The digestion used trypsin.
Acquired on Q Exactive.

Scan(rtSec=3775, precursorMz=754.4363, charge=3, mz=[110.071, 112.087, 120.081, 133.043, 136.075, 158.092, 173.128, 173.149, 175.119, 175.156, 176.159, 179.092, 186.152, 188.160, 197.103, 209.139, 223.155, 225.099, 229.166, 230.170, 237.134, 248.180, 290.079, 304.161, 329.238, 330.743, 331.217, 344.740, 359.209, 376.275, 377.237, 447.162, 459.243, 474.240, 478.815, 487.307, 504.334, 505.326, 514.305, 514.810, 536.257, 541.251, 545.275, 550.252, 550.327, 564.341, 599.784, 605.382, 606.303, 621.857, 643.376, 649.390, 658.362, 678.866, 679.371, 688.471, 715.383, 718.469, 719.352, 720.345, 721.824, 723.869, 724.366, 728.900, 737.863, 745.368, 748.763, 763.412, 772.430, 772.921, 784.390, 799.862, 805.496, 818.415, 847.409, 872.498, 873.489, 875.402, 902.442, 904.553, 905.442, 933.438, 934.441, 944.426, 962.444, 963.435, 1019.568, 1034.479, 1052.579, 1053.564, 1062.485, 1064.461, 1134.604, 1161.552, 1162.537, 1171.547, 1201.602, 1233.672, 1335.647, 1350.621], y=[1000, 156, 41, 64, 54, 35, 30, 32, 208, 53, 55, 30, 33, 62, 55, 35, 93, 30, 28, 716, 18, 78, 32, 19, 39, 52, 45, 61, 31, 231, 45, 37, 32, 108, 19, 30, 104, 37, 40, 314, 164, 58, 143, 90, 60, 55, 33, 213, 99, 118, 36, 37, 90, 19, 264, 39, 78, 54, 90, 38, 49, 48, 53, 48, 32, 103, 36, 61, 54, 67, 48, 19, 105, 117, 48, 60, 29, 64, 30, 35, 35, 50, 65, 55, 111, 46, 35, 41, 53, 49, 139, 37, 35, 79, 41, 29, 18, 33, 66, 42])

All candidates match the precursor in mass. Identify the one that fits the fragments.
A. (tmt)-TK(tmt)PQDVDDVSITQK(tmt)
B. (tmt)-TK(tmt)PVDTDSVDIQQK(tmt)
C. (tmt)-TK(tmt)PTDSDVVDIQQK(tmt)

A

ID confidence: 99%
Peak annotations:
cleaved tag	230.170
b5++	514.810
b8++	679.371
y1	376.275
y3	605.382
b7++	621.857
y5	805.496
y2	504.334
b2++	344.740
b10-H2O++	763.412
b6++	564.341
y4	718.469
b10++	772.430
b9++	728.900
b1	331.217
b2	688.471
precursor-NH3+++	748.763
y8	1134.604
y6	904.553
y9	1233.672
y2-NH3	487.307